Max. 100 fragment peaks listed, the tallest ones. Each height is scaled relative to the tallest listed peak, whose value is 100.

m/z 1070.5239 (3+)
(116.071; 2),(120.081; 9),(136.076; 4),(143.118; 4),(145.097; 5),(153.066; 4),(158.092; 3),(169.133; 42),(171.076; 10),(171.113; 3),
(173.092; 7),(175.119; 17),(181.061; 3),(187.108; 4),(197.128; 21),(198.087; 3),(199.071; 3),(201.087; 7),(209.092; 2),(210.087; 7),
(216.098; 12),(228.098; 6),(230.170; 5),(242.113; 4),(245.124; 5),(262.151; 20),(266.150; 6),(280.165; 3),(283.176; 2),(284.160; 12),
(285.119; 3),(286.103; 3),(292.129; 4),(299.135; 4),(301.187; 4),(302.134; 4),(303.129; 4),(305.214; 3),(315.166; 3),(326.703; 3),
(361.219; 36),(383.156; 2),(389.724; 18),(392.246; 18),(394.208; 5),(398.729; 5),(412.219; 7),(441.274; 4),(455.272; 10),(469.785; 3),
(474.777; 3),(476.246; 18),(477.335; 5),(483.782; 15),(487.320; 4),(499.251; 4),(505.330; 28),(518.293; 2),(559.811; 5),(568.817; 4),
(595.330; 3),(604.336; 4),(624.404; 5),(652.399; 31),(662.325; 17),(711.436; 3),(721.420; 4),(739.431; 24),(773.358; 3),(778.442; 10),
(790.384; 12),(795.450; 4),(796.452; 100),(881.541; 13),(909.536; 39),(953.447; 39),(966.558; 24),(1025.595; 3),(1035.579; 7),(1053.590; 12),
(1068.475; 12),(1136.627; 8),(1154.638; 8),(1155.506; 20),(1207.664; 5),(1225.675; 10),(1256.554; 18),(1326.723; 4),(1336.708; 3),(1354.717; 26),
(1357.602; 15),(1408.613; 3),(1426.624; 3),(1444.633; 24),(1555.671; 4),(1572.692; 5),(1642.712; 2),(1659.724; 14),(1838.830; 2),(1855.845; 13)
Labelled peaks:
- b5, 796.452
- internal PV-28, 169.133
- b6, 909.536
- y7, 953.447
- y3, 361.219
- b3, 652.399
- b2, 505.330
- b11, 1354.717
- y12, 1444.633
- b7, 966.558
- b4, 739.431
- internal PV, 197.128
- y2, 262.151
- y9, 1155.506
- y10, 1256.554
- b1, 392.246
- y4, 476.246
- y5, 662.325
- y1, 175.119
- y11, 1357.602
- y14, 1659.724
- a6, 881.541
- y16, 1855.845
- b8, 1053.590
- internal SQ, 216.098
- y8, 1068.475
- internal PVS, 284.160
- y6, 790.384
- b5-18, 778.442
- b10, 1225.675
- Imm-F, 120.081
- b9, 1154.638
- b9-18, 1136.627
- internal PVSQ, 412.219
- internal TA, 173.092
- internal AE, 201.087
- b8-18, 1035.579
- internal PVS-18, 266.150
- b10-18, 1207.664
- a2, 477.335
- y13, 1572.692
- y2-17, 245.124
- a3, 624.404
- internal TA-28, 145.097
- b4-18, 721.420
- Imm-Y, 136.076
- internal VS, 187.108
- y13-17, 1555.671
- internal SQS, 303.129
- internal YQ, 292.129
- a11, 1326.723
- internal TAE, 302.134
- b2-18, 487.320
- internal GI-28, 143.118
- internal PVSQS, 499.251
- a8, 1025.595
- internal VSQ, 315.166
- cleaved tag, 305.214
- internal GI, 171.113
- internal SQS-18, 285.119
- a4, 711.436
- internal SQ-18, 198.087
- y1-17, 158.092
- y12-18, 1426.624
- b11-18, 1336.708
- y6-17, 773.358
- y16-17, 1838.830
- y14-17, 1642.712
Peptide: (tmtpro)-SIFSGIGSTAEPVSQSTTSDYQWDVSR
How sure: 99%
Close rivals: none in contention
Elemental formula: C133[13C]7H214N34[15N]2O50
Theoretical neutral mass: 3208.5485 Da
Bonds covered: 25 of 26
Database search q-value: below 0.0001
Protein match: Protein LYRIC (MTDH, Q86UE4)
Protein positions: 344-370
Species: Homo sapiens
Measured neutral mass: 3208.550 Da
Order taken from the database: P12-V13

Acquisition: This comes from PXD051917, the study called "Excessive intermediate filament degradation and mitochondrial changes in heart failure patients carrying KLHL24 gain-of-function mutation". Species of origin: Homo sapiens. Protein cleavage by trypsin. Instrument: Orbitrap Exploris 480, HCD.